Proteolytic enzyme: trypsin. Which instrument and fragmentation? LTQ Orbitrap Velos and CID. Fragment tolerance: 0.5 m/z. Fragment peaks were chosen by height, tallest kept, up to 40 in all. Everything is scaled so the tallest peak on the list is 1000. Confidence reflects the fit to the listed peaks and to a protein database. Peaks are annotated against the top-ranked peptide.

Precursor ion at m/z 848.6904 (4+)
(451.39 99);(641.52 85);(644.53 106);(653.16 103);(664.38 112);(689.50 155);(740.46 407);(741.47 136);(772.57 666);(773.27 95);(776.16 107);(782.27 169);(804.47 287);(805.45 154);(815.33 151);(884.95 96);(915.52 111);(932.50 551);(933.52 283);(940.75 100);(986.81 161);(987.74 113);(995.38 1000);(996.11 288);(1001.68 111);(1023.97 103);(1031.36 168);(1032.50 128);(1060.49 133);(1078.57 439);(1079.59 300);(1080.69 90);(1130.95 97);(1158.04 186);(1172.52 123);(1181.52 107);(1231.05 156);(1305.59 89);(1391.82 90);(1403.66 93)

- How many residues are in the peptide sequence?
  27 residues in total.

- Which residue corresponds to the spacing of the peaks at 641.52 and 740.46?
  The match is valine (V): gap 98.94, residue mass 99.07.

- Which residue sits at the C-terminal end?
  R, that is, arginine.

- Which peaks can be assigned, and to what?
  y5 (689.50) | y6 (804.47) | y7 (932.50) | y14^2 (995.38) | y17^2 (1158.04) | y17^3 (772.57) | y21^3 (884.95) | b5 (641.52) | b6 (740.46) | b10 (1078.57) | b12^2 (653.16) | b13 (1403.66) | b16^2 (1023.97) | b18^2 (1130.95) | b19^2 (1181.52) | b20^2 (1231.05) | y7-17 (915.52) | b6+i (741.47) | y6+i (805.45) | y7+i (933.52) | b10+i (1079.59)

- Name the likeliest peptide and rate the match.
  * (+42.01)-ANYIHVPPGSPEVPK(+304.21)LDVTVQDQEEQR (confidence 99%)

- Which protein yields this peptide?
  ethanolamine kinase (Etnk1, A6IMX1, Rattus norvegicus), residues 2 to 28.